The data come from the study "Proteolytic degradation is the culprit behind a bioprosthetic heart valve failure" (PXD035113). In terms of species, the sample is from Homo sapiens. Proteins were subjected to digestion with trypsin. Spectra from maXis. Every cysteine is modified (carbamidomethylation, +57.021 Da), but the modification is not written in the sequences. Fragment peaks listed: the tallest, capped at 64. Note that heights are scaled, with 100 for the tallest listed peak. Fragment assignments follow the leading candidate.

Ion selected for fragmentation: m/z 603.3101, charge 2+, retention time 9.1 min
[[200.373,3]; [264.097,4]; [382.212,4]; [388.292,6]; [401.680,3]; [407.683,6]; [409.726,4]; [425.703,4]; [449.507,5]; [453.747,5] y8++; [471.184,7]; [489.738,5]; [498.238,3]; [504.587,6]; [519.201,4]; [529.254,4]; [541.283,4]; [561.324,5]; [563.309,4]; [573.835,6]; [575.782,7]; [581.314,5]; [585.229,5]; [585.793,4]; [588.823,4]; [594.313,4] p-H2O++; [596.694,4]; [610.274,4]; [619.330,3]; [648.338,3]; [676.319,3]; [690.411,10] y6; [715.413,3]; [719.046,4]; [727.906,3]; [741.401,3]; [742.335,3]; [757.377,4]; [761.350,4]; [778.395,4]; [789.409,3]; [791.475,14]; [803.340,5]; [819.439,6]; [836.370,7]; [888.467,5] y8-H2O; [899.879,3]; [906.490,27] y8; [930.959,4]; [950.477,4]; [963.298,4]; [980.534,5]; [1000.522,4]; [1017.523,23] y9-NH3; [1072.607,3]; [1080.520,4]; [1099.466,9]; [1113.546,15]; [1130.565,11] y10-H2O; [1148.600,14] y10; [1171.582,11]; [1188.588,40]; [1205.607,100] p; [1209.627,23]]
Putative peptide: GNQESKKADTK
Confidence: fairly high
Mods: none
Chemical formula: C48H84N16O20
Calculated monoisotopic mass: 1204.6048 Da
Protein match: Tenascin-N (TNN, Q9UQP3)
Organism: Homo sapiens
Residues whose order the peaks leave open: N2-Q3, E4-S5, K6-K11